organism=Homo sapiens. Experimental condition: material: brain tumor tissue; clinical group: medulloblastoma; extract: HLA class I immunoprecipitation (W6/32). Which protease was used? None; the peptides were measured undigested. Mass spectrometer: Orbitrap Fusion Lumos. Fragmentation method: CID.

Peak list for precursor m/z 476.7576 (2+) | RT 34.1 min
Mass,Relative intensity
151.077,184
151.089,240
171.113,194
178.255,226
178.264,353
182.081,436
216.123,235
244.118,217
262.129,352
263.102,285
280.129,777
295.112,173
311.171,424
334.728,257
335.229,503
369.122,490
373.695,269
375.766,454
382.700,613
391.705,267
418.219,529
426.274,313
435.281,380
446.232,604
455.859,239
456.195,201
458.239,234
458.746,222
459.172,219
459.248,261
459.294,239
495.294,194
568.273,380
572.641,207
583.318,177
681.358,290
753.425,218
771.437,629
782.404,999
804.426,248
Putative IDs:
1. VATLRETY - 0.98
Molecular formula: C42H69N11O14
Mass error: -2.0 ppm
Share of listed intensity explained: 33%
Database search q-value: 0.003
Protein: Albumin (ALB, P02768)
Position in protein: 101-108
Order not fixed by the main ion series: V1-A2, R5-T7
Fragment annotation: 171.113 -> b2 | 182.081 -> y1 | 382.700 -> y6-H2O^2+ | 391.705 -> y6^2+ | 418.219 -> y7-H2O^2+ | 568.273 -> y4 | 681.358 -> y5 | 753.425 -> b7-H2O | 771.437 -> b7 | 782.404 -> y6